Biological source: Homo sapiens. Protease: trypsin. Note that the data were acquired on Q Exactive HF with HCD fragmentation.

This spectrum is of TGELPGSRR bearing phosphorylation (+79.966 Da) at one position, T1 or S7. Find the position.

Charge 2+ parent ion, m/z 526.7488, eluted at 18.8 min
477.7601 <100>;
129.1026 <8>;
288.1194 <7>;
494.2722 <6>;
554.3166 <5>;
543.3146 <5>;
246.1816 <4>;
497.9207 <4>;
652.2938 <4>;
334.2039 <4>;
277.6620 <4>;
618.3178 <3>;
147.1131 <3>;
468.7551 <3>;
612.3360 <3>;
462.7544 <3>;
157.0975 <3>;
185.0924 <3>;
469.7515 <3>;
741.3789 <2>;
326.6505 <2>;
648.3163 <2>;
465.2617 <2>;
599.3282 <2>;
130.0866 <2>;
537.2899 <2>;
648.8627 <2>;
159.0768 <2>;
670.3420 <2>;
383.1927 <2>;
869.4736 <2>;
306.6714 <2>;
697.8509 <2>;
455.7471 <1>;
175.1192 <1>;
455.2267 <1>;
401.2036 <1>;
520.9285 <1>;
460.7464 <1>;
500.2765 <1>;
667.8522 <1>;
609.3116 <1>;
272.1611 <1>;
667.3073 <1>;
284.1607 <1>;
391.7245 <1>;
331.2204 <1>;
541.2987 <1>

Ion evidence (b3 at 288.1194, y5^2+ at 326.6505 and y5 at 652.2938) fits S7, not T1. S7 is the site: TGELPGS[Phospho]RR.

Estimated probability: 0.99
Peak annotations:
- 477.7601: precursor-H3PO4^2+
- 288.1194: b3
- 554.3166: y5-H3PO4
- 652.2938: y5
- 334.2039: y6-H3PO4^2+
- 277.6620: y5-H3PO4^2+
- 326.6505: y5^2+
- 159.0768: b2
- 383.1927: y6^2+
- 175.1192: y1
- 401.2036: b4
- 331.2204: y2